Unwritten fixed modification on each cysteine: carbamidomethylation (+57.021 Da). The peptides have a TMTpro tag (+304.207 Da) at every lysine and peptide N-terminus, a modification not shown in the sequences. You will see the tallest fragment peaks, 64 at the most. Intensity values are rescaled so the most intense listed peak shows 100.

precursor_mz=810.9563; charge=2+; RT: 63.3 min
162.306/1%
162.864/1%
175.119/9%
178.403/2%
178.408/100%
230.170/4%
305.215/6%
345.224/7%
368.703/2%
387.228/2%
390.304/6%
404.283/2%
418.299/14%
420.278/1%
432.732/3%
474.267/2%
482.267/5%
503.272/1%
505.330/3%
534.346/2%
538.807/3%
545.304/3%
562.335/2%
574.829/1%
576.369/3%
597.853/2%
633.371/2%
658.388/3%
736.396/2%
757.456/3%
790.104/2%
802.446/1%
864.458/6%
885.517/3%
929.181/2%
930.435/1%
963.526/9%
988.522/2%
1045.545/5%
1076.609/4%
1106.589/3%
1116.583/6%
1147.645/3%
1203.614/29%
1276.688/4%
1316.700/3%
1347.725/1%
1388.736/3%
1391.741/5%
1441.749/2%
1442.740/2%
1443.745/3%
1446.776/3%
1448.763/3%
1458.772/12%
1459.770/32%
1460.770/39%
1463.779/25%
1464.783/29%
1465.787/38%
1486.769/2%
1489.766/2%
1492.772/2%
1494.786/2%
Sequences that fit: {"ISACQVIAEAVR": "very high, 99%"}
Formula: C63[13C]7H122N18[15N]2O21S
Theoretical neutral mass: 1619.8990 Da
Error: -0.6 ppm
Backbone bonds with an ion: 11 of 11
Protein: T-complex protein 1 subunit eta (CCT7, Q99832)
Residues: 26-37
Protein's organism: Homo sapiens
Observed mass: 1619.898 Da
Order not fixed by the main ion series: none
Explained peaks: 175.119 [y1], 305.215 [tag ion], 345.224 [y3], 390.304 [a1], 418.299 [b1], 474.267 [y4], 505.330 [b2], 545.304 [y5], 576.369 [b3], 658.388 [y6], 736.396 [b4], 757.456 [y7], 802.446 [precursor-NH3²⁺], 864.458 [b5], 885.517 [y8], 963.526 [b6], 1045.545 [y9], 1076.609 [b7], 1116.583 [y10], 1147.645 [b8], 1203.614 [y11], 1276.688 [b9], 1347.725 [b10]

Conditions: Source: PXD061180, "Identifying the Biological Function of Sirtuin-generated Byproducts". The analysed material came from Homo sapiens. Sample conditions: strain: HCT116; material: cell lysate; extract: soluble fraction after 48-58 °C heat gradient; multiplexed treatments: water control, O-acetyl-ADP-ribose, ADP-ribose, nicotinamide, NAD, AMP (1 mM each). Digested with trypsin. For these measurements the instrument was Orbitrap Fusion Lumos and fragmentation was done by HCD.